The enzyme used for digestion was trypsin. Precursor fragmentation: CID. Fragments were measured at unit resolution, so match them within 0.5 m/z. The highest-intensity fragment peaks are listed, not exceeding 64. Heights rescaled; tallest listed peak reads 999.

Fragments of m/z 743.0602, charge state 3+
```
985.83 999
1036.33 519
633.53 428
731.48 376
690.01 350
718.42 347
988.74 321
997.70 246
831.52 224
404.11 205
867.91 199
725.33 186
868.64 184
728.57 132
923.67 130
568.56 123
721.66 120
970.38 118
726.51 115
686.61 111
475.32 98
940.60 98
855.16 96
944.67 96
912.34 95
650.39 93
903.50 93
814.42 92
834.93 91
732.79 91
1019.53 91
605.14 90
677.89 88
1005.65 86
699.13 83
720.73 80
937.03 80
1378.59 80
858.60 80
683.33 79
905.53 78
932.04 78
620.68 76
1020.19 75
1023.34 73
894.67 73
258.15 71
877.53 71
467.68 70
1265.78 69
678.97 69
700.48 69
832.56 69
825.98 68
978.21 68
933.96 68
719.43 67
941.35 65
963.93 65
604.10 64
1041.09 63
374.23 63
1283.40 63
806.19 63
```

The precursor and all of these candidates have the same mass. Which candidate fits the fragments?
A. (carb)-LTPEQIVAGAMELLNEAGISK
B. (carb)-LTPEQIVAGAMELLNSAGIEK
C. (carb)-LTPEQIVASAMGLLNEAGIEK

Answer: A, (carb)-LTPEQIVAGAMELLNEAGISK. Number of matched b and y ions: 13 for A, 11 for B and 5 for C.

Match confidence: 0.85
What each peak is: {"b2": 258.15, "y4": 404.11, "y5": 475.32, "b12-H2O²⁺": 633.53, "b13-H2O²⁺": 690.01, "b13²⁺": 699.13, "y7-H2O": 700.48, "y7": 718.42, "y7 isotope": 719.43, "b6": 725.33, "b6 isotope": 726.51, "y8-NH3": 814.42, "y8": 831.52, "y8 isotope": 832.56, "b16-H2O²⁺": 867.91, "b17-H2O²⁺": 903.50, "b17²⁺": 912.34, "b18-H2O²⁺": 932.04, "y18²⁺": 937.03, "y9": 944.67, "y19²⁺": 985.83, "b19-H2O²⁺": 988.74, "b19²⁺": 997.70, "b10-H2O": 1005.65, "y20²⁺": 1036.33, "b20²⁺": 1041.09, "b12-H2O": 1265.78}